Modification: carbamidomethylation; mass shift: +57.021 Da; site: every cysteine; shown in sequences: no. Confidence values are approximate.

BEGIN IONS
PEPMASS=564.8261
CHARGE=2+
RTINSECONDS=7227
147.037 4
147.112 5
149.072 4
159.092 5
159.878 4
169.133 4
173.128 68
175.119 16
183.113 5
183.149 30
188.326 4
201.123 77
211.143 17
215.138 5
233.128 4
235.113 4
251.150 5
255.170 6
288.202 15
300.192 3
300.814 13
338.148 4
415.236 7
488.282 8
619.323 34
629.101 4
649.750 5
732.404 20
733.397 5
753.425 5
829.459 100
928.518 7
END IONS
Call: SLVPLMAEIR
Posterior probability: 99%
Competing matches: none
Share of listed intensity explained: 81%; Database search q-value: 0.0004; Protein: Guanidino acid hydrolase, mitochondrial (Agmat, Q0D2L3); Order not shown by the fragments: S1-L2, A7-E8
Explained peaks: {"a2+": 173.128, "y1+": 175.119, "b2-H2O+": 183.113, "PL-CO internal": 183.149, "b2+": 201.123, "PL internal": 211.143, "y2+": 288.202, "b3+": 300.192, "y7++": 415.236, "y4+": 488.282, "y5+": 619.323, "y6+": 732.404, "y7+": 829.459}

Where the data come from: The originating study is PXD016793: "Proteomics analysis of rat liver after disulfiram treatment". Sample from Rattus norvegicus. Experimental condition: strain: Sprague-Dawley; material: liver; treatment: none (standard diet alone); dose: 0 mg/kg body weight; medium: standard diet; time: 12 weeks. Digestion: trypsin. Run on Q Exactive, fragmented with HCD.